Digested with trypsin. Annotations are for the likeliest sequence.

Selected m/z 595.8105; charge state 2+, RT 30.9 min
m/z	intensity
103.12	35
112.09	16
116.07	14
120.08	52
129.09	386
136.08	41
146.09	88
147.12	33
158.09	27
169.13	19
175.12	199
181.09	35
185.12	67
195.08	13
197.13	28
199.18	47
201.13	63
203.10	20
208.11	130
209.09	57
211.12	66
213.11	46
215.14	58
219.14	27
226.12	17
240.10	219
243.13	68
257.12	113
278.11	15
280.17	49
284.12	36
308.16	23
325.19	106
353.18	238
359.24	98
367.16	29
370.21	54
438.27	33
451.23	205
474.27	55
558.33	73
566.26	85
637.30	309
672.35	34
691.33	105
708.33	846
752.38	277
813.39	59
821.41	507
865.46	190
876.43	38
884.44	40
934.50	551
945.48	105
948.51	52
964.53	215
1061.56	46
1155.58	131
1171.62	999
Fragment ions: 175.12 is y1, 451.23 is y3, 566.26 is y4, 637.30 is y5, 708.33 is y6, 821.41 is y7, 934.50 is y8, 257.12 is b2, 370.21 is b3, 158.09 is y1-17, 240.10 is b2-17, 353.18 is b3-17, 112.09 is R-17 immonium, 120.08 is F immonium
Best hit: QQLIAADFER (secure)
Precursor error: -2.3 ppm | Bond coverage: 7 of 9